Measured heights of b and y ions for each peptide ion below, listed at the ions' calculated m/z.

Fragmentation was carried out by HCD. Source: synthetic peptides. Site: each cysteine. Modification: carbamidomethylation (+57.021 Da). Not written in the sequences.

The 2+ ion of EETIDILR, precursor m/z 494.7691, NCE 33
175.119 19 y1;
259.092 7 b2;
288.203 16 y2;
315.203 2 y5^2+;
360.140 1 b3;
401.287 31 y3;
516.314 100 y4;
629.398 27 y5;
730.446 47 y6;
859.488 3 y7

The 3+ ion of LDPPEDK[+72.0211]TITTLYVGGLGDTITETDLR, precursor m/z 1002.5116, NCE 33
175.119 17 y1;
229.118 10 b2;
288.203 61 y2;
326.171 2 b3;
403.230 8 y3;
504.278 16 y4;
532.267 6 y9^2+;
541.274 2 b9^2+;
633.320 19 y5;
698.864 2 b12^2+;
734.368 38 y6;
847.452 19 y7;
867.409 9 b7;
948.500 36 y8;
968.457 12 b8;
1029.517 2 b19^2+;
1063.527 30 y9;
1081.541 23 b9;
1120.548 100 y10;
1182.589 6 b10;
1233.632 13 y11;
1283.637 6 b11;
1290.654 24 y12;
1347.675 71 y13;
1396.721 14 b12;
1446.722 17 y26^2+;
1446.743 17 y14;
1559.784 6 b13;
1609.807 9 y15;
1658.852 2 b14

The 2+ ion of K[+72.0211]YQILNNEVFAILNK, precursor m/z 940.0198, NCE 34
147.113 18 y1;
261.156 48 y2;
364.187 75 b2;
374.240 45 y3;
487.324 27 y4;
492.245 100 b3;
538.275 6 b8^2+;
558.361 29 y5;
605.329 22 b4;
705.429 28 y6;
804.498 10 y7;
1047.583 11 y9;
1075.542 6 b8;
1161.626 12 y10;
1274.710 29 y11;
1387.794 9 y12

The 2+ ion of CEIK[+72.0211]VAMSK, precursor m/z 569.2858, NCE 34
147.113 49 y1;
234.145 69 y2;
365.185 41 y3;
368.207 7 y6^2+;
424.749 9 y7^2+;
436.222 84 y4;
489.270 10 y8^2+;
535.291 84 y5;
735.407 100 y6;
848.491 92 y7;
977.534 19 y8

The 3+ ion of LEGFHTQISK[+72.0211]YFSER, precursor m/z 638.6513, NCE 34
175.119 27 y1;
243.134 20 b2;
269.635 2 y4^2+;
304.162 6 y2;
351.166 3 y5^2+;
391.194 36 y3;
407.198 3 b7^2+;
451.224 4 y6^2+;
538.262 72 y4;
584.283 10 b5;
685.330 10 b6;
701.325 100 y5;
734.365 13 y11^2+;
813.389 25 b7;
836.410 10 y13^2+;
900.931 8 y14^2+;
901.441 37 y6;
926.473 17 b8;
988.473 66 y7;
1013.505 13 b9;
1101.557 25 y8;
1213.621 6 b10;
1229.616 20 y9;
1330.664 28 y10

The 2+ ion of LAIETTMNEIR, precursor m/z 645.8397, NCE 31
175.119 100 y1;
185.128 57 b2;
288.203 40 y2;
298.213 12 b3;
417.246 7 y3;
427.255 2 b4;
432.716 2 y7^2+;
497.237 1 y8^2+;
528.303 2 b5;
531.289 13 y4;
553.779 2 y9^2+;
589.298 7 y10^2+;
662.329 16 y5;
763.377 24 y6;
864.424 44 y7;
874.434 1 b8;
993.467 44 y8;
1106.551 20 y9;
1177.588 14 y10

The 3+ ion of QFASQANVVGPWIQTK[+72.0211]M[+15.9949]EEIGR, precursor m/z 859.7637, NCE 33
175.119 79 y1;
232.140 96 y2;
276.134 18 b2;
302.158 8 y5^2+;
345.224 52 y3;
347.171 20 b3;
474.267 34 y4;
603.310 32 y5;
633.299 16 b6;
747.342 20 b7;
750.345 36 y6;
788.395 15 y12^2+;
846.410 15 b8;
945.479 28 b9;
950.461 37 y7;
1002.500 35 b10;
1051.509 80 y8;
1151.578 31 y20^2+;
1179.567 100 y9;
1292.651 44 y10;
1478.731 12 y11;
1632.805 22 y13

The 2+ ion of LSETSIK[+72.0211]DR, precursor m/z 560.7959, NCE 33
175.119 25 y1;
201.123 28 b2;
290.146 15 y2;
302.177 3 y4^2+;
330.166 4 b3;
345.693 3 y5^2+;
396.217 2 y6^2+;
431.214 3 b4;
490.262 53 y3;
518.246 1 b5;
603.346 34 y4;
631.330 2 b6;
690.378 80 y5;
791.426 100 y6;
920.468 75 y7;
1007.500 97 y8

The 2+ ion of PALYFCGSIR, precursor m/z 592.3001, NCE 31
169.097 81 b2;
175.119 100 y1;
282.181 29 b3;
288.203 26 y2;
370.181 2 y6^2+;
375.235 21 y3;
451.713 2 y7^2+;
739.356 28 y6;
902.419 39 y7;
1015.503 25 y8;
1086.540 17 y9